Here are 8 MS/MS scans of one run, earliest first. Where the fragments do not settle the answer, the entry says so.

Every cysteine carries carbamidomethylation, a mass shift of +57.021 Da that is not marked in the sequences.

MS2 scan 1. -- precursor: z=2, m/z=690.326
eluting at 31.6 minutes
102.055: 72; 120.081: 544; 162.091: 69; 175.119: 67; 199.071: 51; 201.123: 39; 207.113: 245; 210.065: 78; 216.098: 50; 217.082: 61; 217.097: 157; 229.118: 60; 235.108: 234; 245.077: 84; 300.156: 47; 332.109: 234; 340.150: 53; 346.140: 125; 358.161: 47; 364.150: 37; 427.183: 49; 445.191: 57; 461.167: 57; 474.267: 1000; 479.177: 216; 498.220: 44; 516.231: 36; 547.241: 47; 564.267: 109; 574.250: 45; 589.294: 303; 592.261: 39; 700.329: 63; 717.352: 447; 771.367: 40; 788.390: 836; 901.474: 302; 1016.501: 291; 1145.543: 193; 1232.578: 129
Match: FSQ(+0.98)DLAQDPTTR (near certain, 99%)
Explained peaks: [(474.267, "y4+"), (788.390, "y7+"), (120.081, "Imm-F"), (717.352, "y6+"), (589.294, "y5+"), (901.474, "y8+"), (1016.501, "y9+"), (207.113, "a2+"), (235.108, "b2+"), (332.109, "int(SQ(+0.98)D)"), (479.177, "b4+"), (1145.543, "y10+"), (217.097, "b2-H2O+"), (1232.578, "y11+"), (346.140, "b3-H2O+"), (564.267, "y10-H2O++"), (245.077, "int(Q(+0.98)D)"), (175.119, "y1+"), (700.329, "y6-NH3+"), (217.082, "int(SQ(+0.98))"), (229.118, "int(DL)"), (445.191, "int(SQ(+0.98)DL)"), (461.167, "b4-H2O+"), (199.071, "int(SQ(+0.98)-H2O)"), (358.161, "int(Q(+0.98)DL)"), (300.156, "int(DLA)"), (574.250, "b5-H2O+"), (771.367, "y7-NH3+"), (592.261, "b5+"), (201.123, "int(DL-CO)"), (364.150, "b3+")]

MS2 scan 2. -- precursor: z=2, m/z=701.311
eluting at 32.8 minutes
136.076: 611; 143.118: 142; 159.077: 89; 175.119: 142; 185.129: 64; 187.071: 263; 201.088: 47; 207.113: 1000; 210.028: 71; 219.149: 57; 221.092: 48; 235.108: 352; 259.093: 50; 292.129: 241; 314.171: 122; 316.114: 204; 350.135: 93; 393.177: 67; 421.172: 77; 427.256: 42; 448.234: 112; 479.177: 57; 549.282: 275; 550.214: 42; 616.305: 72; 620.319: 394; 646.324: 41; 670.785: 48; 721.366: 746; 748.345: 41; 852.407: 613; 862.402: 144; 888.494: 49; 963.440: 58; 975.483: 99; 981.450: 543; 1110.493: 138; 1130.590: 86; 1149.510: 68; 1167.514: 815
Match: AYGEEMTATCLR (near certain, 99%)
Explained peaks: [(207.113, "a2+"), (1167.514, "y10+"), (721.366, "y6+"), (852.407, "y7+"), (136.076, "Imm-Y"), (981.450, "y8+"), (620.319, "y5+"), (235.108, "b2+"), (549.282, "y4+"), (187.071, "int(GE)"), (292.129, "b3+"), (316.114, "int(GEE)"), (175.119, "y1+"), (1110.493, "y9+"), (448.234, "y3+"), (350.135, "int(YGE)"), (159.077, "int(GE-CO)"), (421.172, "b4+"), (1149.510, "y10-H2O+"), (393.177, "a4+"), (963.440, "y8-H2O+"), (479.177, "int(YGEE)"), (259.093, "int(EE)"), (221.092, "int(YG)"), (550.214, "b5+")]

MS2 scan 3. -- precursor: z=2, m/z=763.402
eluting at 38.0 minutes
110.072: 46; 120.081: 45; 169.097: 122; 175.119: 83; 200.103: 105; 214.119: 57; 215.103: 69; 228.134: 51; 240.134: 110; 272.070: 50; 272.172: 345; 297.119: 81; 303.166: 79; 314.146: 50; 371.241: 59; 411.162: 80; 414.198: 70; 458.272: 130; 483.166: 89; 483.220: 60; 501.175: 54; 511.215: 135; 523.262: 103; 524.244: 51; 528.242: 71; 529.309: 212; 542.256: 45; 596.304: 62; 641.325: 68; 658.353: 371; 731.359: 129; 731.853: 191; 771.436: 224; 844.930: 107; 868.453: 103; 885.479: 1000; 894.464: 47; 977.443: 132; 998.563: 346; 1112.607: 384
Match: VS(+27.99)AQNINIEASVPR (toss-up, 55%); or (+27.99)-VSAQNINIEASVPR (long shot, 25%); or something unlisted (long shot, 20%)
Same sequence; the site is what is uncertain.
Explained peaks under the best match: [(885.479, "y8+"), (1112.607, "y10+"), (658.353, "y6+"), (998.563, "y9+"), (272.172, "y2+"), (771.436, "y7+"), (529.309, "y5+"), (511.215, "b5-NH3+"), (458.272, "y4+"), (200.103, "int(AQ)"), (868.453, "b8+"), (175.119, "y1+"), (528.242, "b5+"), (414.198, "b4+"), (215.103, "b2+"), (641.325, "b6+"), (371.241, "y3+"), (228.134, "int(NI)"), (314.146, "int(AQN)")]

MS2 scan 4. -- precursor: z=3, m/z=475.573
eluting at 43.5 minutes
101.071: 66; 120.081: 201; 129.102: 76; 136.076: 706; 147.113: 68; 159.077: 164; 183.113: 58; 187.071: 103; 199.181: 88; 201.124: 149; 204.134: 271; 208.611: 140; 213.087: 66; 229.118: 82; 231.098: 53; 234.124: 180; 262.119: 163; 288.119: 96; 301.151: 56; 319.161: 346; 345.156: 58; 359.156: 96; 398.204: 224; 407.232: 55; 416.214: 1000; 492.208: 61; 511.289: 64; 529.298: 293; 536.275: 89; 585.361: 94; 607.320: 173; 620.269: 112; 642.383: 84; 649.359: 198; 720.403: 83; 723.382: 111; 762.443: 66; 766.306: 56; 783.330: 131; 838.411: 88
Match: NFTEQYILPN(+0.98)GK (near certain, 99%)
Explained peaks: [(416.214, "y4+"), (136.076, "Imm-Y"), (319.161, "y3+"), (529.298, "y5+"), (204.134, "y2+"), (398.204, "y4-H2O+"), (120.081, "Imm-F"), (234.124, "a2+"), (262.119, "b2+"), (208.611, "y4++"), (783.330, "b6+"), (620.269, "b5+"), (359.156, "int(TEQ)"), (642.383, "y6+"), (129.102, "y1-H2O+"), (147.113, "y1+"), (213.087, "int(PN(+0.98))"), (101.071, "Imm-Q"), (492.208, "b4+"), (345.156, "b3-H2O+"), (301.151, "y3-H2O+"), (766.306, "b6-NH3+"), (231.098, "int(TE)")]

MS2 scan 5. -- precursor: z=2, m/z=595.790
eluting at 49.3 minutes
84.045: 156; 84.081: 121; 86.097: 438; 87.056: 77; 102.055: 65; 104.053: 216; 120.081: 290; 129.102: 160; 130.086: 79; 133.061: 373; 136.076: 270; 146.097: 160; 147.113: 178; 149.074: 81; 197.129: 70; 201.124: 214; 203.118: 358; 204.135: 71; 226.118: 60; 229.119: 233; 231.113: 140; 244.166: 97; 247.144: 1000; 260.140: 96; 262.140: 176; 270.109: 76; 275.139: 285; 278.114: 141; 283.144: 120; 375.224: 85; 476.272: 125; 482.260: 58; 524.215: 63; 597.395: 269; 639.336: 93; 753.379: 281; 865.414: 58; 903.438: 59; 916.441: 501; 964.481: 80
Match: (+26.02)-TFYNYTIDK (likely, 65%); or something unlisted (long shot, 35%)
Explained peaks: [(247.144, "a2+"), (916.441, "y7+"), (86.097, "Imm-L/I"), (120.081, "Imm-F"), (275.139, "b2+"), (753.379, "y6+"), (136.076, "Imm-Y"), (229.119, "int(ID)"), (201.124, "int(ID-CO)"), (147.113, "y1+"), (262.140, "y2+"), (129.102, "y1-H2O+"), (278.114, "int(YN)"), (476.272, "y4+"), (84.081, "Imm-K-NH3"), (639.336, "y5+"), (375.224, "y3+"), (130.086, "y1-NH3+"), (87.056, "Imm-N")]

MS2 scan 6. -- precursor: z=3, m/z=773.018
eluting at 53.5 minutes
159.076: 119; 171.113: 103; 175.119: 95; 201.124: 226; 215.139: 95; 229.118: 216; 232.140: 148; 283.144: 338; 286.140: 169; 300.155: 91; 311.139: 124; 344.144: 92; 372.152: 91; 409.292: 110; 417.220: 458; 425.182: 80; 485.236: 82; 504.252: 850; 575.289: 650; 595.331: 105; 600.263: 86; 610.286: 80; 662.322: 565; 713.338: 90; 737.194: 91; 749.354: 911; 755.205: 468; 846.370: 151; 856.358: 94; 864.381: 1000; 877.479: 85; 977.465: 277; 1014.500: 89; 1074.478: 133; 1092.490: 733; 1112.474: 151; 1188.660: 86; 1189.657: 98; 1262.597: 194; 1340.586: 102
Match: FYN(+0.98)ALMDAQGIDLDSSASGQGR (very likely, 90%)
Explained peaks: [(864.381, "y9+"), (749.354, "y8+"), (504.252, "y5+"), (1092.490, "y11+"), (575.289, "y6+"), (662.322, "y7+"), (417.220, "y4+"), (283.144, "a2+"), (977.465, "y10+"), (201.124, "int(ID-CO)"), (229.118, "int(ID)"), (1262.597, "y13+"), (286.140, "int(GID)"), (1112.474, "b10+"), (846.370, "y9-H2O+"), (232.140, "y2+"), (1074.478, "y11-H2O+"), (311.139, "b2+"), (159.076, "int(SA)"), (171.113, "int(GI)"), (1340.586, "b12+"), (175.119, "y1+"), (856.358, "b7+"), (344.144, "int(DLD)"), (300.155, "int(N(+0.98)AL)"), (372.152, "int(DAQG)"), (610.286, "b5+")]

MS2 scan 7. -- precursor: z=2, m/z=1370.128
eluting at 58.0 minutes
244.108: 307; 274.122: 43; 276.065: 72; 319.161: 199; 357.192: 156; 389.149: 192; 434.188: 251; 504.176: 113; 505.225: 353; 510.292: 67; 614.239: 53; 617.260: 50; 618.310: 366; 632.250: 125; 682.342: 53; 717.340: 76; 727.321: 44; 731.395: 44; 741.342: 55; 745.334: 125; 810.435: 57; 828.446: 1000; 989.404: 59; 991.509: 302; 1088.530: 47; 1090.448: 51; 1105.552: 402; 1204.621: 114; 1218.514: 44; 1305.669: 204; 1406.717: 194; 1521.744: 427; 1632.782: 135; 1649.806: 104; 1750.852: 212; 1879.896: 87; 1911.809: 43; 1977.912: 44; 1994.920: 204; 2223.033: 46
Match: GWICDIDETQN(+0.98)TTVNYPILADGDK (near certain, 99%)
Explained peaks: [(828.446, "y8+"), (1521.744, "y14+"), (1105.552, "y10+"), (618.310, "y6+"), (505.225, "y5+"), (244.108, "b2+"), (991.509, "y9+"), (434.188, "y4+"), (1750.852, "y16+"), (1994.920, "y18+"), (1305.669, "y12+"), (319.161, "y3+"), (1406.717, "y13+"), (389.149, "int(ICD)"), (357.192, "b3+"), (1632.782, "y15-NH3+"), (632.250, "b5+"), (745.334, "b6+"), (1204.621, "y11+"), (504.176, "int(CDID)"), (1649.806, "y15+"), (1879.896, "y17+"), (717.340, "a6+"), (276.065, "int(CD)"), (510.292, "int(PILAD)"), (989.404, "b8+"), (810.435, "y8-H2O+"), (614.239, "b5-H2O+"), (1090.448, "b9+"), (1088.530, "y10-NH3+"), (2223.033, "y20+"), (1218.514, "b10+"), (731.395, "y7+"), (727.321, "b6-H2O+"), (274.122, "int(IC)"), (1911.809, "b16+")]

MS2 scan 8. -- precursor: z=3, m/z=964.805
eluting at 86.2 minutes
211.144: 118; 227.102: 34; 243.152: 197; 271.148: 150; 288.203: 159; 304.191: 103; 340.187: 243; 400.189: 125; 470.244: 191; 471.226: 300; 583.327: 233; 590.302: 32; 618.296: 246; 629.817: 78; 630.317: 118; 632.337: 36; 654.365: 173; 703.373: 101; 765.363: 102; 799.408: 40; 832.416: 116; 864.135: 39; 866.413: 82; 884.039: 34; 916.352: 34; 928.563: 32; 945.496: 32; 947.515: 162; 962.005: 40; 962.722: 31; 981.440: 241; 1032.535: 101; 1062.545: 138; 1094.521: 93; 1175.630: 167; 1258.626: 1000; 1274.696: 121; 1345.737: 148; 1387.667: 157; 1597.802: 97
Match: (+26.02)-LMEAFFTDLSNPLEPESIEATQDLR (very likely, 90%)
Explained peaks: [(1258.626, "y11+"), (471.226, "b4+"), (618.296, "b5+"), (340.187, "int(PLE)"), (981.440, "b8+"), (243.152, "a2+"), (288.203, "y2+"), (1387.667, "y12+"), (271.148, "b2+"), (400.189, "b3+"), (211.144, "int(PL)"), (630.317, "y11++ isotope"), (832.416, "y7+"), (765.363, "b6+"), (703.373, "y6+"), (1032.535, "y9+"), (1597.802, "y14+"), (1094.521, "b9+"), (866.413, "b7+"), (629.817, "y11++"), (799.408, "y14++"), (632.337, "y5+"), (227.102, "int(EP)"), (945.496, "y8+"), (590.302, "a5+")]

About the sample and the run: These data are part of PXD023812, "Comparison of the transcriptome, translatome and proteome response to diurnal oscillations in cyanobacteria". The sample was taken from Synechocystis sp. PCC 6803 substr. GT-I. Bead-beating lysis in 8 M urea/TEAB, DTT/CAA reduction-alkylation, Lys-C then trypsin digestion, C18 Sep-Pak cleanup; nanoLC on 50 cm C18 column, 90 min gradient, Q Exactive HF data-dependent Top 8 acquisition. The sample: strain: PCC 6803 substrain GT-I; material: cells; medium: BG-11; setting: turbidostat photobioreactor, artificial day-night light regime, 7% CO2. Digest: trypsin. Spectra from Q Exactive HF, fragmentation method HCD.